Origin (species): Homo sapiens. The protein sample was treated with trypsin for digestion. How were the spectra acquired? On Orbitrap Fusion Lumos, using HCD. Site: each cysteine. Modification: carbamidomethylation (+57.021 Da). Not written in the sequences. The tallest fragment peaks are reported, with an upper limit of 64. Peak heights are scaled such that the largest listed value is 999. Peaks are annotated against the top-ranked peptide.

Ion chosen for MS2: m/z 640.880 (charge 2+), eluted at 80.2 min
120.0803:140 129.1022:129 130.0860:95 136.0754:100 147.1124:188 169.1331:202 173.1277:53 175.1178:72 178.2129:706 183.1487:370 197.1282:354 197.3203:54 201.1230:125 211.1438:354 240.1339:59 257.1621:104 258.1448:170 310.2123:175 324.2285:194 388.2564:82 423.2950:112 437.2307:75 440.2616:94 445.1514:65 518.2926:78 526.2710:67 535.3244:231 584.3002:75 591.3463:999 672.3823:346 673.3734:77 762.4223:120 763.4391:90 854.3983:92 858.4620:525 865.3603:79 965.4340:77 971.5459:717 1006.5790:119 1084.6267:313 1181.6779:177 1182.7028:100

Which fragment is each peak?
120.0803: immonium F | 129.1022: y1-H2O | 130.0860: y1-NH3 | 147.1124: y1 | 169.1331: a2 | 183.1487: int(PI-CO) | 197.1282: b2 | 211.1438: int(PI) | 257.1621: y2-H2O | 258.1448: y2-NH3 | 310.2123: b3 | 324.2285: int(PIL) | 388.2564: y3 | 423.2950: b4 | 437.2307: int(LWH) | 518.2926: y4-NH3 | 535.3244: y4 | 584.3002: int(LWHF) | 591.3463: y9++ | 672.3823: y5 | 858.4620: y6 | 971.5459: y7 | 1006.5790: b8 | 1084.6267: y8 | 1181.6779: y9

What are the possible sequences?
VPILWHFLQK [very high, 99%]